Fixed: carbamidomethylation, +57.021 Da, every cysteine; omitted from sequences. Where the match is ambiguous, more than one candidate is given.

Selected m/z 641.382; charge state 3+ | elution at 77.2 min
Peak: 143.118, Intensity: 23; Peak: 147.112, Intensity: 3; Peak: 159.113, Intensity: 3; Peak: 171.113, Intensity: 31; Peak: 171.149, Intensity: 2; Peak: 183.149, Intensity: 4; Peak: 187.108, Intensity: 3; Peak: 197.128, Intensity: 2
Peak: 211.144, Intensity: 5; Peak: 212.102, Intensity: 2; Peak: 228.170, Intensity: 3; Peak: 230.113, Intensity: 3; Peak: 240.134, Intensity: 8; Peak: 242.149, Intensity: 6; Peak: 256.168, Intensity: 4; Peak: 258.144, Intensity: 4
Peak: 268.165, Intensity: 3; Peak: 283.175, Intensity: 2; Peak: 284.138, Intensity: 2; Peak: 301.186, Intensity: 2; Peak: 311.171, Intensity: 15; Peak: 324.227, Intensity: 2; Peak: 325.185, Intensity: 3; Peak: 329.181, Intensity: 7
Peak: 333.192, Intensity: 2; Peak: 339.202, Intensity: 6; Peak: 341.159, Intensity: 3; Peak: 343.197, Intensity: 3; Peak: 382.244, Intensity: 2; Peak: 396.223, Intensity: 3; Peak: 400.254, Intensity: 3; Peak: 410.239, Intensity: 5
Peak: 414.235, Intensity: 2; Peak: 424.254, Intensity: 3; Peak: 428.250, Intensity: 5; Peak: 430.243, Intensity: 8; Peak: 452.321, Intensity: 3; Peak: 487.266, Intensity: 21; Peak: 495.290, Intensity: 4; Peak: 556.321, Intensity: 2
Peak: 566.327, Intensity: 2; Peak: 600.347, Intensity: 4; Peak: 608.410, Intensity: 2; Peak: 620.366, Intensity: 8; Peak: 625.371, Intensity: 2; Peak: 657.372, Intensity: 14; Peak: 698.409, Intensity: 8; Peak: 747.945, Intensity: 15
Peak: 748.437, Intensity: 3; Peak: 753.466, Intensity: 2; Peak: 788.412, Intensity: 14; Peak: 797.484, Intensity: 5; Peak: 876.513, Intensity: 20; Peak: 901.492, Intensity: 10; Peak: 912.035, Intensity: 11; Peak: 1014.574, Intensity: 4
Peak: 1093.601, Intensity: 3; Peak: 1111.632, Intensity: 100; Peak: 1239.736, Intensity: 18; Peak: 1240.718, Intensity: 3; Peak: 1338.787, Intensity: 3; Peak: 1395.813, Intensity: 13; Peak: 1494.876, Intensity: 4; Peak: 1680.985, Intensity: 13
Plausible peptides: {"VAASVVGVKPLLMGIGPWK": "confident, 99%"}
Modified residues: none | Monoisotopic mass: 1921.1223 Da | Organism: Sordaria macrospora | Peptide ends: one end was not made by the enzyme | Order taken from the database: none
Peak assignments: 147.112 y1 | 333.192 y2 | 430.243 y3 | 487.266 y4 | 600.347 y5 | 657.372 y6 | 788.412 y7 | 901.492 y8 | 1014.574 y9 | 1111.632 y10 | 556.321 y10^2+ | 1239.736 y11 | 620.366 y11^2+ | 1338.787 y12 | 1395.813 y13 | 698.409 y13^2+ | 1494.876 y14 | 747.945 y14^2+ | 797.484 y15^2+ | 1680.985 y16 | 876.513 y17^2+ | 912.035 y18^2+ | 171.113 b2 | 242.149 b3 | 329.181 b4 | 428.250 b5 | 311.171 b4-H2O | 410.239 b5-H2O | 566.327 b7-H2O | 143.118 a2 | 301.186 a4 | 400.254 a5 | 159.113 int. SV-CO | 183.149 int. PL-CO | 187.108 int. SV | 211.144 int. PL | 212.102 int. AAS-H2O | 228.170 int. VK | 230.113 int. AAS | 240.134 int. ASV-H2O | 256.168 int. VVG | 258.144 int. ASV | 268.165 int. IGP | 284.138 int. PW | 324.227 int. PLL | 325.185 int. GIGP | 341.159 int. GPW | 343.197 int. SVVG | 382.244 int. GVKP | 452.321 int. KPLL | 625.371 int. PLLMGI

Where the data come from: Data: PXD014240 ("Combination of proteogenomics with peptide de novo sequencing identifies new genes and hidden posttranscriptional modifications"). The sample material stems from Sordaria macrospora. Recorded for this sample: strain: R19027 (wild type); genotype: wild type; genome: PRJNA391581; material: mycelium; time: 7 days; medium: BMM liquid medium; method: trypsin digestion, pH 8. The protein sample was treated with trypsin for digestion.